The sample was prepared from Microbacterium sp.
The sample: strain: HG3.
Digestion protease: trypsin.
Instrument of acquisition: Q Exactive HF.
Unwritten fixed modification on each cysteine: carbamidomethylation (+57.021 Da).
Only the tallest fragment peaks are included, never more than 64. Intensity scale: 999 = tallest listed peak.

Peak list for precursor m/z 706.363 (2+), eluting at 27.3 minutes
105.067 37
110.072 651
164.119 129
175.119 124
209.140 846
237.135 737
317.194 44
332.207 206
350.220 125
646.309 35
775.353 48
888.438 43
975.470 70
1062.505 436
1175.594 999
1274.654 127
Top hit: HVISSLEAEEAAR
Probability correct: 99%
Other contenders: nothing close
Calculated mass: 1410.7103 Da; Observed mass: 1410.711 Da; Order taken from the database: A8-E10
Annotated peaks: 110.072 [immonium H]; 175.119 [y(1)]; 209.140 [a(2)]; 237.135 [b(2)]; 317.194 [y(3)]; 332.207 [b(3)-H2O]; 350.220 [b(3)]; 646.309 [y(6)]; 775.353 [y(7)]; 888.438 [y(8)]; 975.470 [y(9)]; 1062.505 [y(10)]; 1175.594 [y(11)]; 1274.654 [y(12)]